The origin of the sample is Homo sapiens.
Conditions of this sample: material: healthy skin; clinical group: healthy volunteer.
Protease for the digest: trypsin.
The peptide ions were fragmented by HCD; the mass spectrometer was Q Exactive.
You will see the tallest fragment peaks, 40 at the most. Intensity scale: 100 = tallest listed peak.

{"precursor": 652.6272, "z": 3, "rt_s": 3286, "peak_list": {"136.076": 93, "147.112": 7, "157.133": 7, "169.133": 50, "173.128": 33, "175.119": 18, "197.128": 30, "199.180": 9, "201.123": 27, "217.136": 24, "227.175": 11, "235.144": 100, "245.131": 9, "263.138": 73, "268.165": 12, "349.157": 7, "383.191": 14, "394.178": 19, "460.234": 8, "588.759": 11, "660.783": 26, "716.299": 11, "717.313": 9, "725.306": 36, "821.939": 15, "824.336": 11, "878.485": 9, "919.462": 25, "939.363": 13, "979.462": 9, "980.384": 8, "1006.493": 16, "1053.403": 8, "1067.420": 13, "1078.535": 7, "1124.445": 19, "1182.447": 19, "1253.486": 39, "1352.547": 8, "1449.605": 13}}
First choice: YVMLPVADQDQC[+305.0682]IR
Match probability: 85%
Chemical formula: C81H130N22O28S3
Explained intensity: 69%
Bond coverage: 10 of 13
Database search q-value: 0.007
Protein: Haptoglobin (HP, P00738)
Location: 298-311
Organism: Homo sapiens
Measured neutral mass: 1954.860 Da
Residues whose order the peaks leave open: Y1-V2, Q11-I13
Assigned peaks: imm Y = 136.076 | internal PV-CO = 169.133 | y_1 = 175.119 | internal PV = 197.128 | internal ML-CO = 217.136 | a_2 = 235.144 | internal ML = 245.131 | b_2 = 263.138 | internal PVA = 268.165 | internal PVAD = 383.191 | b_3 = 394.178 | y_10-H2O²⁺ = 716.299 | y_10²⁺ = 725.306 | y_4 = 824.336 | y_5 = 939.363 | y_6 = 1067.420 | y_7 = 1182.447 | y_8 = 1253.486 | y_9 = 1352.547 | y_10 = 1449.605